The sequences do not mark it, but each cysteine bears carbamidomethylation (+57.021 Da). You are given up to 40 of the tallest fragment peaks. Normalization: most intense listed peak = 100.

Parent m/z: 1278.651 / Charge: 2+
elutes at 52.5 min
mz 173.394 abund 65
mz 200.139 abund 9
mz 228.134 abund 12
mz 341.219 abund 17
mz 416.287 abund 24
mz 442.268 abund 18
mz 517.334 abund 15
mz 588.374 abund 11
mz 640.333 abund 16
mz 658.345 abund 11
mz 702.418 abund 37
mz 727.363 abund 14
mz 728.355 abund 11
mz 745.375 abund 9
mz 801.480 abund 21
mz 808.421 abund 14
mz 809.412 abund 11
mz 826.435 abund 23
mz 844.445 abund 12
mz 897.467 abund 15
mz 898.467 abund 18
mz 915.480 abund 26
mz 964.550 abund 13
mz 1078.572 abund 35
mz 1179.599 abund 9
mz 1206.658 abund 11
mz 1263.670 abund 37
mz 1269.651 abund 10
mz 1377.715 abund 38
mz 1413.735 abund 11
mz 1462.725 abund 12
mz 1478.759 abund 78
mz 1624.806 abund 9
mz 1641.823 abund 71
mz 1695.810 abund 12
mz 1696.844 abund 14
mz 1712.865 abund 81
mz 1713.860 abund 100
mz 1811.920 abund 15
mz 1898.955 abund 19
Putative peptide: NLLTSESVAYTNGQNYVNATGLVK, probability 99%
Calculated mass: 2555.2867 Da | Intensity explained: 80% | Protein match: Type II secretion system protein G (epsG, A0A0D8FU61) | Position in protein: 57-80 | Species: Ferrimicrobium acidiphilum | Measured neutral mass: 2555.287 Da
Identified fragments: y4+ (416.287), y5+ (517.334), y6+ (588.374), y7+ (702.418), y8+ (801.480), y9+ (964.550), y11+ (1206.658), y12+ (1263.670), y13+ (1377.715), y14+ (1478.759), y15+ (1641.823), y16+ (1712.865), y17+ (1811.920), y18+ (1898.955), b2+ (228.134), b3+ (341.219), b4+ (442.268), b6+ (658.345), b7+ (745.375), b8+ (844.445), b9+ (915.480), b11+ (1179.599), y15-NH3+ (1624.806), b6-H2O+ (640.333), b7-H2O+ (727.363), b7-NH3+ (728.355), b8-H2O+ (826.435), b9-H2O+ (897.467), a2+ (200.139), parent-H2O++ (1269.651), y16+ M+1 (1713.860)

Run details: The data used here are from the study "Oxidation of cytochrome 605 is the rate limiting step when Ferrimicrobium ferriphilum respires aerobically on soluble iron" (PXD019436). The origin of the sample is Ferrimicrobium acidiphilum DSM 19497. Sample details: run type: fraction series; strain: DSM 19497; material: cells; fraction: basic reverse phase fraction 12. Digestion enzyme: trypsin. Peptides were fragmented with HCD and the spectra were recorded on Orbitrap Fusion.